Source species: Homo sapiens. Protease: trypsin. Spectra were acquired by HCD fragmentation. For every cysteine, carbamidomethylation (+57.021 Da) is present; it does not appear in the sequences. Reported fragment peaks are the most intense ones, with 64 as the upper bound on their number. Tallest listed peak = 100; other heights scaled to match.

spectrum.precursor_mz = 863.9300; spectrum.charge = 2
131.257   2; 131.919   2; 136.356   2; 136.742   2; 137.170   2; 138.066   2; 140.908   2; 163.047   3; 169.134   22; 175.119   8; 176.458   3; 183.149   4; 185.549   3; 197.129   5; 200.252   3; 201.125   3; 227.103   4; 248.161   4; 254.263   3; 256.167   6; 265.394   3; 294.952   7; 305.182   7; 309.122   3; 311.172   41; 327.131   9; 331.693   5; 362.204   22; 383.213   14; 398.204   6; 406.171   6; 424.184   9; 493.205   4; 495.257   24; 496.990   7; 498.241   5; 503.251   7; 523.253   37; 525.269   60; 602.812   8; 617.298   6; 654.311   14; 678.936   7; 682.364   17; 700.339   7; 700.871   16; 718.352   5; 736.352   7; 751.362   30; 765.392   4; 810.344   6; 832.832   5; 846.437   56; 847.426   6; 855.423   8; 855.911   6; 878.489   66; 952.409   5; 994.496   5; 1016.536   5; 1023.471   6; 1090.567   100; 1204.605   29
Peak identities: y1 +R 175.119; y3 +AH 383.213; y4 +D 498.241; y6 +AL 682.364; y8 +PV 878.489; y10 +PD 1090.567; y11 +N 1204.605; y11²⁺ 602.812; y13²⁺ +PV 700.871; b3 +[Gln->pyro-Glu]-QQS 327.131; b4 +P 424.184; b5 +V 523.253; b3-H2O 309.122; b4-H2O 406.171; a5 495.257; p-NH3²⁺ 855.423; PV-CO internal 169.134; PV internal 197.129; PVN internal 311.172; SPVN internal 398.204
Peptide: [Gln->pyro-Glu]-QQSPVNPDPVALDAHR
ID confidence: 0.99
Modifications: cyclisation to pyroglutamate on the N-terminus
Elemental formula: C74H115N23O25
Monoisotopic mass: 1725.8434 Da
Precursor mass error: +1.2 ppm
Share of listed intensity explained: 55%
Bond coverage: 9 of 15
Source protein: Protein CBFA2T1 (RUNX1T1, Q06455)
Position in protein: 415-430
Neutral mass: 1725.845 Da
Order not shown by the fragments: Q1-S3, P7-D8, P9-V10, A11-L12, A14-H15